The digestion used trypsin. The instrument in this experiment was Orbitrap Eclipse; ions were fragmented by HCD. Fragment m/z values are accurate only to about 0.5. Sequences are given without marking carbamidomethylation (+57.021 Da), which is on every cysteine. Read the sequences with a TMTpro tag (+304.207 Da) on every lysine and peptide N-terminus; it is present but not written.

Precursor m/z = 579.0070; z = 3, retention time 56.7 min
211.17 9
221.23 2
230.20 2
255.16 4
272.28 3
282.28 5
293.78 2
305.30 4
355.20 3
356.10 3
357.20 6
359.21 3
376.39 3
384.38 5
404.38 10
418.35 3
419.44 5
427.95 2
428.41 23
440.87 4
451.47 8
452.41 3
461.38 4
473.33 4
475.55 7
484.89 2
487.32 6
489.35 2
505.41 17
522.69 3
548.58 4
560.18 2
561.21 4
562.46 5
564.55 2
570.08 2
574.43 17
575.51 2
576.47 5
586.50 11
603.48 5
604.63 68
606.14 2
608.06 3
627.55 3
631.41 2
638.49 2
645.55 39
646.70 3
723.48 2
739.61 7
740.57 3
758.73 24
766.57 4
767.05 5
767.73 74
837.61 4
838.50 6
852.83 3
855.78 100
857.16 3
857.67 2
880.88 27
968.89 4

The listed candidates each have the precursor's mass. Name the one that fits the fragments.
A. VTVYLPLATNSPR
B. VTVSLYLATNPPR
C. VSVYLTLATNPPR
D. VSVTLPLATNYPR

A, i.e. VTVYLPLATNSPR.

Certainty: high, 99%
Fragment annotation: 272.28 (y2), 473.33 (y4), 574.43 (y5), 645.55 (y6), 758.73 (y7), 855.78 (y8), 428.41 (y8^2), 968.89 (y9), 404.38 (b1), 505.41 (b2), 604.63 (b3), 767.73 (b4), 880.88 (b5), 586.50 (b3-H2O), 575.51 (y5 M+1), 646.70 (y6 M+1)